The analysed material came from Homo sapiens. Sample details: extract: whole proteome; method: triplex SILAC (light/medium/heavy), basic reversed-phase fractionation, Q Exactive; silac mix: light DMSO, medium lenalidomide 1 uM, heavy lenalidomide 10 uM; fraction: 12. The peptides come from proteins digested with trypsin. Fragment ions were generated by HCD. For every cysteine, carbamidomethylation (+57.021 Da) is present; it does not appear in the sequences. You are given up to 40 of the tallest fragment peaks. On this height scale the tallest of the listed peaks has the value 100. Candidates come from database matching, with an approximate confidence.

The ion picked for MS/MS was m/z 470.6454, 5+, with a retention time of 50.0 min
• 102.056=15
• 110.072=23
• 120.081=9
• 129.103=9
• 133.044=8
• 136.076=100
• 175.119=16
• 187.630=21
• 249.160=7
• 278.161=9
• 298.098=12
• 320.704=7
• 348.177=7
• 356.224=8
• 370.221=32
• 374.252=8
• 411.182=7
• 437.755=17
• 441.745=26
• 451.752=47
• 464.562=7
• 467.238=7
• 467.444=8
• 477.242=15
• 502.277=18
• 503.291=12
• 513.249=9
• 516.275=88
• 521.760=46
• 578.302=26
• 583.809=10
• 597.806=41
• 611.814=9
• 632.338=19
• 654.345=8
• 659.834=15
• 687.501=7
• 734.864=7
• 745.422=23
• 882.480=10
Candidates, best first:
1. RRQNIAYEYLCHLEEAKR | almost certain
Theoretical neutral mass: 2348.1808 Da; Mass error: +4.2 ppm; Protein match: Ras GTPase-activating-like protein IQGAP2 (IQGAP2, Q13576); Position in protein: 32-49; Species: Homo sapiens; Order not shown by the fragments: R1-N4, I5-A6, A16-K17
Assignments:
  175.119 y1
  374.252 y3
  187.630 y3++
  503.291 y4
  632.338 y5
  745.422 y6
  882.480 y7
  441.745 y7++
  521.760 y8++
  348.177 y8+++
  578.302 y9++
  659.834 y10++
  278.161 b4++
  370.221 b6++
  451.752 b7++
  516.275 b8++
  597.806 b9++
  654.345 b10++
  513.249 y8-NH3++
  467.238 parent-NH3^5
  298.098 int(CH)
  411.182 int(LCH)
  102.056 immonium E
  110.072 immonium H
  133.044 immonium C(cam)
  136.076 immonium Y